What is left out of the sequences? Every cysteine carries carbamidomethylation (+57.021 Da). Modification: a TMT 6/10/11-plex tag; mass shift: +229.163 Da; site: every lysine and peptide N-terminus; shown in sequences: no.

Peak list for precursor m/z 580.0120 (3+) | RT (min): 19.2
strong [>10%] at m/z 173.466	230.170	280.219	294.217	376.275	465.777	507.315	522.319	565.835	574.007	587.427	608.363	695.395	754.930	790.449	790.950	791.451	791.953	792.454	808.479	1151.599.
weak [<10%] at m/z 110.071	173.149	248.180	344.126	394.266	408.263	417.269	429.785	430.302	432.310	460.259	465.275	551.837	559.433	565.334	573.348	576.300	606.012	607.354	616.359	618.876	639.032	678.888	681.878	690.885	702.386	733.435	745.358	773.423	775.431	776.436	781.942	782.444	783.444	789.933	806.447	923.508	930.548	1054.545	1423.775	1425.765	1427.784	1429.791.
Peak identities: 376.275 (y_1 +K), 507.315 (y_2 +M), 608.363 (y_3 +T), 695.395 (y_4 +S), 808.479 (y_5 +L), 923.508 (y_6 +D), 1054.545 (y_7 +M), 1151.599 (y_8 +P), 576.300 (y_8++), 587.427 (b_1 +K), 294.217 (b_1++), 408.263 (b_3++ +PM), 930.548 (b_4 +D), 465.777 (b_4++), 522.319 (b_5++ +L), 565.835 (b_6++ +S), 616.359 (b_7++ +T), 681.878 (b_8++ +M), 791.451 (y_5-NH3), 607.354 (b_7-H2O++), 559.433 (a_1), 574.007 (precursor-H2O+++), 344.126 (internal PMD), 230.170 (tag ion)
Matches: {"KPMDLSTMK": 0.99}
Chemical formula: C68[13C]12H139N14[15N]3O20S2 | Bond coverage: 8 of 8 | Source protein: Bromo domain-containing protein (CTHT_0038800, G0S8N9) | Position in protein: 367-375 | Taxon: Chaetomium thermophilum | Residues the ladder does not order: none

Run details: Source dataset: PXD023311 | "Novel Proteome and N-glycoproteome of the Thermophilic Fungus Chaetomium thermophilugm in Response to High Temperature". The sample analysed here came from Thermochaetoides thermophila. Recorded for this sample: strain: CGMCC 3.17990; material: mycelium; medium: CCM medium; time: 3 days growth; temperature: 30, 50 and 55 °C mixed in one TMT set; fraction: 2. Digestion of the proteins employed trypsin. Instrument: Q Exactive Plus, HCD.